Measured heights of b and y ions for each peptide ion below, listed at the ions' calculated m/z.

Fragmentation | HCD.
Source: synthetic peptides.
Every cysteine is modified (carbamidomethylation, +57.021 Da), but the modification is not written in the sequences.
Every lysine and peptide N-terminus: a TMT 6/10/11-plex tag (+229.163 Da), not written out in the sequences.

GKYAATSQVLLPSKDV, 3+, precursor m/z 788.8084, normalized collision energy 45
287.192 6 b1
322.728 8 b2++
387.732 4 y5++
404.260 22 b3++
439.779 57 b4++
475.297 58 b5++
525.821 62 b6++
569.337 70 b7++
590.371 20 y3
633.366 100 b8++
644.450 15 b2
677.403 35 y4
682.901 14 b9++
739.443 2 b10++
774.456 83 y5
807.513 15 b3
878.550 18 b4
887.540 15 y6
949.587 14 b5
1000.624 6 y7
1050.635 9 b6
1137.667 9 b7
1265.725 10 b8
1364.794 2 b9

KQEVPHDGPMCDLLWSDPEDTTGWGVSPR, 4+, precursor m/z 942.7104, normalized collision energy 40
175.119 12 y1
272.172 16 y2
294.218 2 b1++
358.247 2 b2++
359.204 17 y3
393.241 5 b6+++
422.768 32 b3++
431.584 12 b7+++
450.591 42 b8+++
472.302 46 b4++
482.942 31 b9+++
515.294 23 y5
520.829 15 b5++
526.622 11 b10+++
579.965 5 b11+++
587.428 10 b1
589.358 25 b6++
618.308 100 b12+++
646.872 66 b7++
651.310 2 y12++
656.002 5 b13+++
675.383 33 b8++
701.373 11 y6
715.487 6 b2
723.909 9 b9++
758.394 22 y7
789.429 9 b10++
844.529 42 b3
855.427 4 b18+++
859.442 16 y8
869.444 3 b11++
926.958 54 b12++
943.598 40 b4
960.490 33 y9
983.500 13 b13++
1040.042 3 b14++
1075.517 19 y10
1177.709 5 b6
1204.559 9 y11
1234.111 1 b17++
1292.736 9 b7
1301.612 55 y12
1416.639 5 y13
1503.671 7 y14
1689.750 1 y15

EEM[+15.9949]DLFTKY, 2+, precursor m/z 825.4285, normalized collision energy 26
359.213 20 b1
488.255 21 b2
539.339 17 y2
640.387 18 y3
734.892 67 b8++
750.318 43 b4
787.455 29 y4
863.402 19 b5
900.539 100 y5
1010.470 18 b6
1015.566 13 y6
1111.518 10 b7
1162.602 10 y7
1291.644 18 y8

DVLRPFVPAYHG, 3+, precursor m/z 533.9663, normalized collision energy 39
213.098 69 y2
345.197 16 b1
357.229 10 b4++
376.162 4 y3
405.755 1 b5++
444.266 13 b2
447.199 1 y4
479.290 15 b6++
528.824 37 b7++
544.251 9 y5
557.350 8 b3
577.350 47 b8++
612.869 100 b9++
694.400 33 b10++
713.451 3 b4
957.572 2 b6
1056.640 7 b7
1224.730 10 b9

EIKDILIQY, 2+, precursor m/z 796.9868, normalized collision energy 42
182.081 2 y1
359.213 10 b1
472.297 8 b2
472.794 100 b4++
529.337 26 b5++
585.879 18 b6++
642.421 3 b7++
829.555 2 b3
944.582 15 b4
1057.666 4 b5
1170.750 2 b6

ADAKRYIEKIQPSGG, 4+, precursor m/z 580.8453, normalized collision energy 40
133.061 25 y2
220.093 35 y3
301.207 15 b1
317.146 100 y4
334.215 15 b5+++
388.569 10 b6+++
416.234 75 b2
422.768 10 b4++
469.278 20 b8+++
500.819 5 b5++
582.351 25 b6++
588.364 15 b9+++
612.037 10 y12+++
626.059 35 b10+++
635.716 65 y13+++
668.745 85 b11+++
674.058 10 y14+++
703.414 20 b8++
915.546 15 y7
1002.614 5 b11++

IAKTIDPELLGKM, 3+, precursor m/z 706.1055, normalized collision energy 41
343.254 12 b1
386.278 8 b3++
414.291 7 b2
436.802 17 b4++
493.344 10 b5++
507.316 5 y2
550.858 100 b6++
564.338 24 y3
599.384 1 b7++
663.905 10 b8++
677.422 12 y4
720.447 2 b9++
771.549 2 b3
790.506 7 y5
872.597 2 b4
887.531 1 y12++
919.548 2 y6
1016.601 21 y7
1100.708 5 b6
1131.628 2 y8

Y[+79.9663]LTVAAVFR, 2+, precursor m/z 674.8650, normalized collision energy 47
175.119 100 y1
322.187 25 y2
421.256 11 y3
473.200 56 b1
492.293 15 y4
563.330 19 y5
586.284 29 b2
662.398 12 y6
687.332 60 b3
763.446 10 y7
786.400 38 b4
857.437 48 b5
876.530 8 y8
928.474 16 b6